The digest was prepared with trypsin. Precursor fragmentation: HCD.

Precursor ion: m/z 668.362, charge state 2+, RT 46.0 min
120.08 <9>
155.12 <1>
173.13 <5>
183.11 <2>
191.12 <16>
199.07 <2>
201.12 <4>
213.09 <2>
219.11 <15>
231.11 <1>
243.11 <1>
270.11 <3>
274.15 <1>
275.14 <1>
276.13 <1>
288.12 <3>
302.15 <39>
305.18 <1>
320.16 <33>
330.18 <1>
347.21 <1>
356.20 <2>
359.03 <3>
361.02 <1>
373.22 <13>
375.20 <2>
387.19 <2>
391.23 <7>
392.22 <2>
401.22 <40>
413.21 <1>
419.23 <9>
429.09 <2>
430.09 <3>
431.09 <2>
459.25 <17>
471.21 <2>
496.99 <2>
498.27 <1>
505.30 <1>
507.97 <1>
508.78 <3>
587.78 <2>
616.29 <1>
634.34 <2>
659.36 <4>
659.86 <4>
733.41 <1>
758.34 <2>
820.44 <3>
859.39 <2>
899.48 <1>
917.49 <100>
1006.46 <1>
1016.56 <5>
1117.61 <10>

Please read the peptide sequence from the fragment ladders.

The precursor ion (m/z 668.362, charge 2+) has a neutral mass of 1334.709 Da.

In the y series, reading runs from the C-terminus and begins at water plus a proton (19.018):
y(n) 305.18: +286.16 = a gap, not read here
y(n) 392.22: +87.04 = S
y(n) 505.30: +113.08 = L/I
y(n) 634.34: +129.04 = E
y(n) 733.41: +99.07 = V
y(n) 820.44: +87.03 = S
y(n) 917.49: +97.05 = P
y(n) 1016.56: +99.07 = V
y(n) 1117.61: +101.05 = T
What is left from the last y ion to MH+: 218.11 = tentatively A + F, order unknown

b series read N-terminus first; origin at a proton (1.007):
b2 219.11: +218.10 = tentatively A + F, order unknown
b3 320.16: +101.05 = T
b4 419.23: +99.07 = V

Putting the steps together: [218.10 Da]TVPSVELS[286.16 Da]. This is not a full sequence. L stands for leucine or isoleucine, which have the same mass.

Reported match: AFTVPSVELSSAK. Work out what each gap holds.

218.10 = AF (calculated 218.106)
286.16 = SAK (calculated 286.164)
Whole peptide: calculated 1334.708 Da, measured 1334.709.

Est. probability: 99%
Explained peaks: 917.49: y9 | 401.22: b4-H2O | 302.15: b3-H2O | 320.16: b3 | 459.25: y9++ | 191.12: a2 | 219.11: b2 | 1117.61: y11 | 120.08: immonium F | 419.23: b4 | 391.23: a4 | 1016.56: y10 | 659.86: parent-H2O++ isotope | 659.36: parent-H2O++ | 201.12: y2-NH3 | 508.78: y10++ | 820.44: y8 | 392.22: y4 | 634.34: y6 | 505.30: y5 | 899.48: y9-H2O | 498.27: b5-H2O | 305.18: y3 | 733.41: y7